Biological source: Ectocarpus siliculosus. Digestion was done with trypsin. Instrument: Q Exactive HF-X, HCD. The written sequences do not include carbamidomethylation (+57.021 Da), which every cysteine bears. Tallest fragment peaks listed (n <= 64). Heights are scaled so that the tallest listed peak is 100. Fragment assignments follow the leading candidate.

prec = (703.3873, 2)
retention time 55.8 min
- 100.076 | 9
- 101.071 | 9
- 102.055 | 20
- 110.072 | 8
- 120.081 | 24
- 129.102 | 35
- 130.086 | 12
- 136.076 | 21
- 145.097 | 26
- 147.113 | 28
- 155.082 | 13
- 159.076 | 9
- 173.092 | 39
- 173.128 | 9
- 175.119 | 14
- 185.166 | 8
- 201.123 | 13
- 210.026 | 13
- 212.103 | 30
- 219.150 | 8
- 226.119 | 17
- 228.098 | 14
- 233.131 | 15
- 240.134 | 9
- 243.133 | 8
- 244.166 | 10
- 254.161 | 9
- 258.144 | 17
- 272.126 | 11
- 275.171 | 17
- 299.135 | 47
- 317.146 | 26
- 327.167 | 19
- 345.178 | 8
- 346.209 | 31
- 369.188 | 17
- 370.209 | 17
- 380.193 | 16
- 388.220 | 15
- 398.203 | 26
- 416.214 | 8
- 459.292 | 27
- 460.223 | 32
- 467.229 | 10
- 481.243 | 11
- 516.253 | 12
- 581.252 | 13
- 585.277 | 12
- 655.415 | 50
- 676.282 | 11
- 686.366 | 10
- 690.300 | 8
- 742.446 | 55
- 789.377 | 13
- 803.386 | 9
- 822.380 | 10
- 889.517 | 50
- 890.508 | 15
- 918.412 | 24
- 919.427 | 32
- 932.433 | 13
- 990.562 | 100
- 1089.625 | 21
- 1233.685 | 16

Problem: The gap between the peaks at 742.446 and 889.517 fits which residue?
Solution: The residue mass of phenylalanine (F) is 147.068, which matches the gap of 147.071.

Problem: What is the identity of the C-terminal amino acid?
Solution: Residue: lysine (K).

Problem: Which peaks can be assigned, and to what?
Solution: {"147.113": "y1", "275.171": "y2", "346.209": "y3", "459.292": "y4", "655.415": "y6", "742.446": "y7", "889.517": "y8", "990.562": "y9", "1089.625": "y10", "1233.685": "y12", "173.092": "b2", "317.146": "b4", "416.214": "b5", "129.102": "y1-H2O", "130.086": "y1-NH3", "258.144": "y2-NH3", "155.082": "b2-H2O", "212.103": "b3-H2O", "299.135": "b4-H2O", "398.203": "b5-H2O", "145.097": "a2", "388.220": "a5", "159.076": "TG internal", "173.128": "VT-CO internal", "201.123": "VT internal", "345.178": "TGSV internal", "101.071": "imm(Q)", "120.081": "imm(F)"}

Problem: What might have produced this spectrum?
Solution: ATGSVTFSPVLAQK
Est. probability: 99%

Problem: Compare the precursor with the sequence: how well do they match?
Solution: Theory gives m/z 703.3879; the error is then -0.9 ppm.

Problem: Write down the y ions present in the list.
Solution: y1, y2, y3, y4, y6, y7, y8, y9, y10 and y12.

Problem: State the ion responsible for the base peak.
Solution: What appears at m/z 990.562 is y9, namely the last 9 residues (TFSPVLAQK), charge 1+.

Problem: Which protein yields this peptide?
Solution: Uncharacterized protein (Esi_0231_0015, D7FSC2), residues 609 to 622.